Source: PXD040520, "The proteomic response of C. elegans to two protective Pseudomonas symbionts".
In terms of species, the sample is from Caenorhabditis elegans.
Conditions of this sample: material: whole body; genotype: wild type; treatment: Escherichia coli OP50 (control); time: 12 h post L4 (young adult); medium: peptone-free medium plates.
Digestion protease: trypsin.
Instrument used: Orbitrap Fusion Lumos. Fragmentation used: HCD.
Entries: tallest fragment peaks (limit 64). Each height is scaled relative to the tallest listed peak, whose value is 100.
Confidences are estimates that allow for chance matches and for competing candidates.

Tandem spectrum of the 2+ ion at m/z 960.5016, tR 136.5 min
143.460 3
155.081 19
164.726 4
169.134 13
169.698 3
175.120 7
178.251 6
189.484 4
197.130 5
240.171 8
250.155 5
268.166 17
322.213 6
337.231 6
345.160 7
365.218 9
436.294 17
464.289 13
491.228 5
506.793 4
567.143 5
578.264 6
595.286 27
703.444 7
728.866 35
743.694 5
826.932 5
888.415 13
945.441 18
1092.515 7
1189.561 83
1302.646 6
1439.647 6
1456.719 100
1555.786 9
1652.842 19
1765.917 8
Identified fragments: b2 155.081; internal PV-CO 169.134; y1 175.120; internal PV 197.130; a3 240.171; b3-H2O 250.155; b3 268.166; b4 365.218; a5 436.294; b5 464.289; y5 491.228; y6 578.264; y12++ 595.286; y15++ 728.866; y17++ 826.932; y9 888.415; y10 945.441; y11 1092.515; y12 1189.561; y13 1302.646; y15 1456.719; y16 1555.786; y17 1652.842; y18 1765.917
Suggested sequence: GPLPVPGLPFGPNVSGGSDR 99%
Elemental formula: C86H134N24O26; Theoretical neutral mass: 1918.9901 Da; Bond coverage: 12 of 19; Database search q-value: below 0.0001; Protein match: Cuticle collagen lon-3 (lon-3, Q23628); Precursor neutral mass: 1918.989 Da; Order taken from the database: G1-P2, P6-G7, P12-V14, G16-D19